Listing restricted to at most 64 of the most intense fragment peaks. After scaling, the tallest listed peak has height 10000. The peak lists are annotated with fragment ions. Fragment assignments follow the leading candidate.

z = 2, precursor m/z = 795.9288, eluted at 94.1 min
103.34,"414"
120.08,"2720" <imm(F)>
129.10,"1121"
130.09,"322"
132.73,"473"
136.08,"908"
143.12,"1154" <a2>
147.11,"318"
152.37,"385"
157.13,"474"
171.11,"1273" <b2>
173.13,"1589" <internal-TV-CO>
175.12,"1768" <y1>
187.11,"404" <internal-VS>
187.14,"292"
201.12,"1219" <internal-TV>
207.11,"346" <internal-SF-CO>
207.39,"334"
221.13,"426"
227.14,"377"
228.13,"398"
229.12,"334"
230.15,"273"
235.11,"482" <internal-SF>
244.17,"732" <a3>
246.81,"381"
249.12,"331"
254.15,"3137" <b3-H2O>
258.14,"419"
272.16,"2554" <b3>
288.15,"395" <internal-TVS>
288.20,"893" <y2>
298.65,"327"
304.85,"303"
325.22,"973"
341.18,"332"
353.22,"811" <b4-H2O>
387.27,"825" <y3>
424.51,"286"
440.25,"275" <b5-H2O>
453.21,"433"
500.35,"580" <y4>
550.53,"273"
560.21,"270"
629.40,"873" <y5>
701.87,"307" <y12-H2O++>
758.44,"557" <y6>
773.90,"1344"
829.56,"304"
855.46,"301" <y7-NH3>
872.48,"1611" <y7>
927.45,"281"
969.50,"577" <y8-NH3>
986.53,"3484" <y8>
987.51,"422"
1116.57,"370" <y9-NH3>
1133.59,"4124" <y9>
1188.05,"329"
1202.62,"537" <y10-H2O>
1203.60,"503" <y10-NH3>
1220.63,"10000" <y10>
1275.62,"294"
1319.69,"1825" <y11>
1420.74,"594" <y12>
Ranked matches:
* GLTVSFNNEELVIR (confidence 99%)
Error: +1.1 ppm | Explained intensity: 77% | Cleavages seen: 12 of 13 | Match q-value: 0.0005 | Organism: Stylophora pistillata | Precursor neutral mass: 1589.843 Da

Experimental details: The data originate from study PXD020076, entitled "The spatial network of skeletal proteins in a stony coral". Sample source (organism): Stylophora pistillata. Sample details: material: skeleton (cleaned skeletal powder); treatment: BS3 cross-linking; extract: EDTA-soluble skeletal organic matrix. Proteins were proteolysed with trypsin. The mass spectrometer used for acquisition was Q Exactive HF.